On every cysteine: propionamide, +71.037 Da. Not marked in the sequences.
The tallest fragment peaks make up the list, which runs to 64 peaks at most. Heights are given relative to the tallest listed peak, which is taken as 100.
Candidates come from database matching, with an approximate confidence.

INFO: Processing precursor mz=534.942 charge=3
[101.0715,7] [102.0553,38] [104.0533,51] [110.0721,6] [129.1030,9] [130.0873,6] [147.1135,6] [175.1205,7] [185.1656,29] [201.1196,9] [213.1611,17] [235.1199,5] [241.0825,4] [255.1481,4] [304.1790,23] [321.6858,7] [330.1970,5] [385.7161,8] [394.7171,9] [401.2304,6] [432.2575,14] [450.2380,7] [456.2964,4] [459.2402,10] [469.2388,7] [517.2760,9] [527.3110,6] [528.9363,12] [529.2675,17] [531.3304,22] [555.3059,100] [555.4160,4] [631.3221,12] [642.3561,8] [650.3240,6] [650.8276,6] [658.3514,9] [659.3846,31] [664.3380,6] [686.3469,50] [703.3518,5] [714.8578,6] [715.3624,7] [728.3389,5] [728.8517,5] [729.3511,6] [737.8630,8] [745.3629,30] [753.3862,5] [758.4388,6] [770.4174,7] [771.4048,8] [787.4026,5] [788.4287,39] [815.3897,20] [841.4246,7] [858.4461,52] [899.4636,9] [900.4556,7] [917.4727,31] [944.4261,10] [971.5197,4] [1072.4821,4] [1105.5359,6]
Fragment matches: 147.1135 y1 +K; 432.2575 y3 +RE; 531.3304 y4 +V; 659.3846 y5 +Q; 330.1970 y5++; 788.4287 y6 +E; 394.7171 y6++; 917.4727 y7 +E; 459.2402 y7++; 1105.5359 y9 +GM; 650.3240 y11++ +PP; 304.1790 b2 +RF; 401.2304 b3 +P; 201.1196 b3++; 555.3059 b5 +PG; 686.3469 b6 +M; 815.3897 b7 +E; 944.4261 b8 +E; 1072.4821 b9 +Q; 664.3380 b11++ +VR; 728.8517 b12++ +E; 129.1030 y1-H2O; 130.0873 y1-NH3; 642.3561 y5-NH3; 321.6858 y5-NH3++; 770.4174 y6-H2O; 771.4048 y6-NH3; 385.7161 y6-H2O++; 899.4636 y7-H2O; 450.2380 y7-H2O++; 714.8578 y12-H2O++; 527.3110 a5; 658.3514 a6; 528.9363 p-H2O+++; 529.2675 p-NH3+++; 101.0715 Imm-Q; 102.0553 Imm-E; 104.0533 Imm-M; 650.8276 y11++ iso1; 715.3624 y12-H2O++ iso1; 729.3511 b12++ iso1
Putative IDs:
#1 RFPPGMEEQVREK - 99%
Modified residues: none
Elemental formula: C69H111N21O21S
Protein match: Pyruvate, phosphate dikinase (SAMN02745219_00017, A0A1M6A5N3)
Order not fixed by the main ion series: R1-F2

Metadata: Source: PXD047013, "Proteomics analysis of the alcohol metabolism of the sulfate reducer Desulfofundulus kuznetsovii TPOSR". The sample analysed here came from Desulfofundulus sp. TPOSR. Sample details: strain: TPOSR (DSM 110707); genome: GCF_011393055.1; material: cells; treatment: lactate (20 mM) as electron donor; time: mid-exponential phase. Proteins were subjected to digestion with trypsin. Mass spectrometer: Orbitrap Exploris 480. Fragmentation method: HCD.